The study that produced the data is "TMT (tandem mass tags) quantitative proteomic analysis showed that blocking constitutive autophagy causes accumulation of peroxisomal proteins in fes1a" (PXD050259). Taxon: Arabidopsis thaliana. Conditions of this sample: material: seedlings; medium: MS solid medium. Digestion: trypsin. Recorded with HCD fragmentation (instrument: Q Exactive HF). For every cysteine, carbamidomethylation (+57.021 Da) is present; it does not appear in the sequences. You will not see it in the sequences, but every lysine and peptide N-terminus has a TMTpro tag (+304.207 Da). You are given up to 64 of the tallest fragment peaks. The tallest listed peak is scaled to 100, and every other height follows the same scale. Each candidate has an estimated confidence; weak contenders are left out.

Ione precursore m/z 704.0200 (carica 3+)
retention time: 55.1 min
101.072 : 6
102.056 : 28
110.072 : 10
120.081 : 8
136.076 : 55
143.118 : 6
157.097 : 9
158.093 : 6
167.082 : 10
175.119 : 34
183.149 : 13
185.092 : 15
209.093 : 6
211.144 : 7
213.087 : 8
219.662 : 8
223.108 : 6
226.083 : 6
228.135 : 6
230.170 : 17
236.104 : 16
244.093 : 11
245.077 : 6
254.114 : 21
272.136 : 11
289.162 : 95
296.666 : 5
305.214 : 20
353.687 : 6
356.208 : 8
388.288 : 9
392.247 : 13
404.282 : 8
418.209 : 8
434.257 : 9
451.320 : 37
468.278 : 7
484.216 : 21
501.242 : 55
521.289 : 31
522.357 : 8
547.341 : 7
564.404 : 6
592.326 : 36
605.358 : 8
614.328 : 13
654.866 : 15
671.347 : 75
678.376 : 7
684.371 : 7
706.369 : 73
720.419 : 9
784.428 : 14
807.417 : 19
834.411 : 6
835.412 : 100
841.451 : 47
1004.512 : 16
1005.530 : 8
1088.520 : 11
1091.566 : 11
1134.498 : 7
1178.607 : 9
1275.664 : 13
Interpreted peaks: 175.119 is y1 +R | 289.162 is y2 +N | 501.242 is y4 +PD | 614.328 is y5 +L | 671.347 is y6 +G | 784.428 is y7 +I | 841.451 is y8 +G | 1004.512 is y9 +Y | 392.247 is b1 +S | 521.289 is b2 +E | 592.326 is b3 +A | 706.369 is b4 +N | 835.412 is b5 +E | 158.093 is y1-NH3 | 272.136 is y2-NH3 | 484.216 is y4-NH3 | 1088.520 is b8-H2O | 678.376 is a4 | 807.417 is a5 | 157.097 is internal PS-CO | 167.082 is internal PS-H2O | 183.149 is internal LP-CO | 185.092 is internal PS | 211.144 is internal LP | 213.087 is internal PD | 226.083 is internal NE-H2O | 228.135 is internal GIG | 244.093 is internal NE | 102.056 is immonium E | 136.076 is immonium Y | 305.214 is whole tag
Peptide: SEANEPSSYGIGLPDNR - 99%
PTMs: only the fixed ones | Elemental formula: C83[13C]7H141N23[15N]2O33 | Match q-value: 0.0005 | Residues whose order the peaks leave open: P6-S8, P14-D15